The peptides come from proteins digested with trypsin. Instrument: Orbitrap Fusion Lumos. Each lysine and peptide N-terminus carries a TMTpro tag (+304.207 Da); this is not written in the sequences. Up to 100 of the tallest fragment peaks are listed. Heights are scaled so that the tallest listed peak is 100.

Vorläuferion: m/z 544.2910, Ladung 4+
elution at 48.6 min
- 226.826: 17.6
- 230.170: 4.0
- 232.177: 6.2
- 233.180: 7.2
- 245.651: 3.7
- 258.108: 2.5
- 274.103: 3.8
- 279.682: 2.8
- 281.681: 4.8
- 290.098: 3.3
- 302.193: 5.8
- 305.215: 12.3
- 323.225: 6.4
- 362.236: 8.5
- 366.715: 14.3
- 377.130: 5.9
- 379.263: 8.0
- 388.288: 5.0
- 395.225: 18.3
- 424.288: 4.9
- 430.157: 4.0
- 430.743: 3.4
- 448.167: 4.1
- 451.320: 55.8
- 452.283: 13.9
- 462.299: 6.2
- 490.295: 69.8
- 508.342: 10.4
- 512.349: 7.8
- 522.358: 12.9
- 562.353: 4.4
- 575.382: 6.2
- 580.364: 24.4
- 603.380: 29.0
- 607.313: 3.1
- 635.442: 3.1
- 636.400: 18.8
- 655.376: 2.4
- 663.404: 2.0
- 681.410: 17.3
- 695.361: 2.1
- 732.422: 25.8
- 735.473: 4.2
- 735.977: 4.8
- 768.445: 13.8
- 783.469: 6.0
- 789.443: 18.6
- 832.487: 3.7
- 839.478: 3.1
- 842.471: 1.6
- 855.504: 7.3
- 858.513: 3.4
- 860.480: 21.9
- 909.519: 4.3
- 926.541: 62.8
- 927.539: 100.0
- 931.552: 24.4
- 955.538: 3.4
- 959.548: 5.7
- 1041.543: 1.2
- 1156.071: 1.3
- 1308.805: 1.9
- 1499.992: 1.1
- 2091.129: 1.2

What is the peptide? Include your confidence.
GQIEGAVSSSDASTEK (prob. 0.99)

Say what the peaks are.
ion	m/z
y1	451.320
y2	580.364
y3	681.410
y4	768.445
y5	839.478
y7	1041.543
b1	362.236
b2	490.295
b3	603.380
b4	732.422
b5	789.443
b6	860.480
b7	959.548
y2-18	562.353
y2-18^2	281.681
y3-18	663.404
b6-18	842.471
a2	462.299
a3	575.382
a6	832.487
a7	931.552
EGA internal	258.108
SDA internal	274.103
SSD internal	290.098
SSSD internal	377.130
cleaved tag	305.215

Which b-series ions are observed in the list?
b1, b2, b3, b4, b5, b6 and b7.

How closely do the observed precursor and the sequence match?
The theoretical value, m/z 544.2913, yields a relative error of -0.5 ppm.

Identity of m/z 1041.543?
Ion y7 is the peak at m/z 1041.543: the last 7 residues (SDASTEK), charge 1+.

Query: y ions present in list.
y1, y2, y3, y4, y5 and y7.